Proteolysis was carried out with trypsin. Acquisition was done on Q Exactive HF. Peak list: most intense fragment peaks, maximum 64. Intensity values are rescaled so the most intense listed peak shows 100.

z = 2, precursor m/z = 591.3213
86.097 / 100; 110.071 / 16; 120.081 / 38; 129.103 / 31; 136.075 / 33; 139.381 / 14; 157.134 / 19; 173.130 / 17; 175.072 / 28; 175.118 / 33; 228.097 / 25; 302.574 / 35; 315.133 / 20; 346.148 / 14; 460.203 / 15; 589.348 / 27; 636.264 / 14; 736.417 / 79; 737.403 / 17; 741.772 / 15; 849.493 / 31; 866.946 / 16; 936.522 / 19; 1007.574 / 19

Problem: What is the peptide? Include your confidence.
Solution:
- SSASIFIIGMR (prob. 0.99)

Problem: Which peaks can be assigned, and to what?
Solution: Imm-L/I (86.10) | Imm-F (120.08) | b2 (175.07) | y1 (175.12) | b3-H2O (228.10) | b4-H2O (315.13) | y3-NH3 (346.15) | y5 (589.35) | y6 (736.42) | y7 (849.49) | y8 (936.52) | y9 (1007.57)

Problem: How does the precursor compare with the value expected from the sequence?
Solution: Taking 591.3210 as the calculated m/z, the error equals +0.5 ppm.

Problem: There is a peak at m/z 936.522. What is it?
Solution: Ion y8 is the peak at m/z 936.522: the last 8 residues (SIFIIGMR), charge 1+.